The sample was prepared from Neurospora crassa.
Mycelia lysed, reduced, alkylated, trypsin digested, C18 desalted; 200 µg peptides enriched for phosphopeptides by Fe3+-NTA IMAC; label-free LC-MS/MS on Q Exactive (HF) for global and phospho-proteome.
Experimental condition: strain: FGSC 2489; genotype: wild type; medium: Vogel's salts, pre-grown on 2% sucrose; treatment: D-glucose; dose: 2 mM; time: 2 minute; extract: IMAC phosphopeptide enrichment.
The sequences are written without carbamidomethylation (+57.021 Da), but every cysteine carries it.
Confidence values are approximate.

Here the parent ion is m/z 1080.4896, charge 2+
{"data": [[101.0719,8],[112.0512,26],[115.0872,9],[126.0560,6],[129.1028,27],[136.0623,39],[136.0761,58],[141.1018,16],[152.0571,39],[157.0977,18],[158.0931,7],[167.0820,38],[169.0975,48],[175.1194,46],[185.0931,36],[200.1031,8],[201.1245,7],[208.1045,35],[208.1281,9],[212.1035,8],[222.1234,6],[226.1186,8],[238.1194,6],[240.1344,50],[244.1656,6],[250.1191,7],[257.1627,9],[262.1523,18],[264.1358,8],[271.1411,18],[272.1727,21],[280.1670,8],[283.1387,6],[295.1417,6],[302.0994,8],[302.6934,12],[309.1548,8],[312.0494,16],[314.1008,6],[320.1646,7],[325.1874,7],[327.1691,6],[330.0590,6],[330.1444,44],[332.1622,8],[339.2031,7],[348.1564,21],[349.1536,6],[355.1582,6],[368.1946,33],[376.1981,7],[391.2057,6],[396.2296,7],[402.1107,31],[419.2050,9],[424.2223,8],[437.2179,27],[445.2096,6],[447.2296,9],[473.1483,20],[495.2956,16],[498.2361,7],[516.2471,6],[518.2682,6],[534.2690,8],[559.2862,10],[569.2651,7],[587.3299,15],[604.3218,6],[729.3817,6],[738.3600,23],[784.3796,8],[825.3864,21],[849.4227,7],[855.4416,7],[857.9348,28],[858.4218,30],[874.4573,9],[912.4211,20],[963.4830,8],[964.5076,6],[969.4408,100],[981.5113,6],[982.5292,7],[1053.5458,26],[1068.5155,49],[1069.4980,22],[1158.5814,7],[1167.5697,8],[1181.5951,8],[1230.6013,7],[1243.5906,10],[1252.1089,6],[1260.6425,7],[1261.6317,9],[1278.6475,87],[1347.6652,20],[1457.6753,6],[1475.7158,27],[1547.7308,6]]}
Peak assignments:
175.1194  y1
262.1523  y2
376.1981  y3
447.2296  y4
518.2682  y5
738.3600  y7
825.3864  y8
912.4211  y9
969.4408  y10
1068.5155  y11
1181.5951  y12
1278.6475  y13
185.0931  b2
348.1564  b3
445.2096  b4
516.2471  b5
158.0931  y1-17
1260.6425  y13-18
1261.6317  y13-17
1347.6652  y14-98
1475.7158  y15-98
857.9348  y18-98^2
167.0820  b2-18
330.1444  b3-18
498.2361  b5-18
157.0977  a2
320.1646  a3
141.1018  internal PA-28
169.0975  internal PA
200.1031  internal AQ
240.1344  internal PAA
271.1411  internal AAQ
332.1622  internal YPA
368.1946  internal PAAQ
101.0719  Q immonium
136.0761  Y immonium
349.1536  b3 M+1
858.4218  y18-98^2 M+1
Putative peptide: PSYPAAQS(ph)PIVGSSGYAANSR
Confidence: 0.99
Lower-ranked matches: none in contention
Modifications: phosphorylation on S8; Elemental formula: C90H139N26O34P; Calculated monoisotopic mass: 2158.9685 Da; Mass error: -1.8 ppm; Intensity explained: 58%; Cleavages seen: 16 of 20